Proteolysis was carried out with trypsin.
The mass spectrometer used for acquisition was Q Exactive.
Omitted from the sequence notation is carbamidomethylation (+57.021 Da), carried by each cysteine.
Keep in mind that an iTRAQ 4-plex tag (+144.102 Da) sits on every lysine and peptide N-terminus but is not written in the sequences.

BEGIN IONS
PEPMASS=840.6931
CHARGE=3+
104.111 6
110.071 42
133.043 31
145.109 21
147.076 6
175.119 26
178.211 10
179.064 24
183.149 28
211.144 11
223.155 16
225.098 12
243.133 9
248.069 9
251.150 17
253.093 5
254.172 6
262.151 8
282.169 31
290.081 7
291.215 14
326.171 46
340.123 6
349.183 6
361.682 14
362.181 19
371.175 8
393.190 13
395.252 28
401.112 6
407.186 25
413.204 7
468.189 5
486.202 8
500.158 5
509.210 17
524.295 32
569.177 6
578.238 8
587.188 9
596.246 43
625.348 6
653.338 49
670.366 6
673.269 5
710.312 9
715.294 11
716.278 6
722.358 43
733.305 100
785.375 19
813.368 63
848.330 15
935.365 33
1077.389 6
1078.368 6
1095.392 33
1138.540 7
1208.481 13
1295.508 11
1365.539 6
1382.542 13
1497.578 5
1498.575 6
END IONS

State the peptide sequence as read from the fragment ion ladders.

The precursor has m/z 840.6931 and charge 3+, which gives a neutral mass of 2519.057 Da.

y ions read from the C-terminal end; the starting point is water plus a proton (19.018):
y1 175.119: +156.101 = R
y2 262.151: +87.032 = S
y3 349.183: +87.032 = S
y4 509.210: +160.027 = C(+57.02)
y5 596.246: +87.036 = S
y6 733.305: +137.059 = H
y7 848.330: +115.025 = D
y8 935.365: +87.035 = S
y9 1095.392: +160.027 = C(+57.02)
y10 1208.481: +113.089 = L/I
y11 1295.508: +87.027 = S
y12 1382.542: +87.034 = S
y13 1497.578: +115.036 = D
MH+ minus the last y ion: 1022.49 = an open gap

The b-ion series, read from the N-terminus, with a start of 1.007 (one proton):
b1 282.169: +281.162 = H with the terminal +144.10
b2 395.252: +113.083 = L/I
b3 524.295: +129.043 = E
b4 653.338: +129.043 = E
b5 813.368: +160.030 = C(+57.02)
b(n) 1138.540: +325.172 = an open gap

From b 813.368, y 1497.578 and the neutral mass: 210.13 = possibly L/I + P

Putting the steps together: HLEEC[210.13 Da]DSSLCSDHSCSSR. This is not a full sequence. Read L as L or I.

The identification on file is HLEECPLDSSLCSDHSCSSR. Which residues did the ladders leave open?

PL weighs 210.137, for the gap of 210.13.
Its calculated mass is 2519.060 Da, and the precursor gives 2519.057.

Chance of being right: 99%
Fragment matches:
Imm-H	110.07
Imm-C(cam)	133.04
whole tag	145.11
y1	175.12
int. PL-CO	183.15
int. PL	211.14
int. HS	225.10
int. LE	243.13
int. CS	248.07
int. DH	253.09
a1	254.17
y2	262.15
b1	282.17
int. EC	290.08
int. PLD	326.17
int. SDH	340.12
y3	349.18
int. CPL	371.18
b2	395.25
b5^2	407.19
int. PLDS	413.20
y8^2	468.19
int. CPLD	486.20
int. CSDH	500.16
y4	509.21
b3	524.30
y5-H2O	578.24
y5	596.25
b4	653.34
y6-H2O	715.29
y6-NH3	716.28
y6	733.31
a5	785.38
b5	813.37
y7	848.33
y8	935.37
y9-H2O	1077.39
y9-NH3	1078.37
y9	1095.39
b8	1138.54
y10	1208.48
y11	1295.51
y12	1382.54
y13	1497.58
y13 M+1	1498.58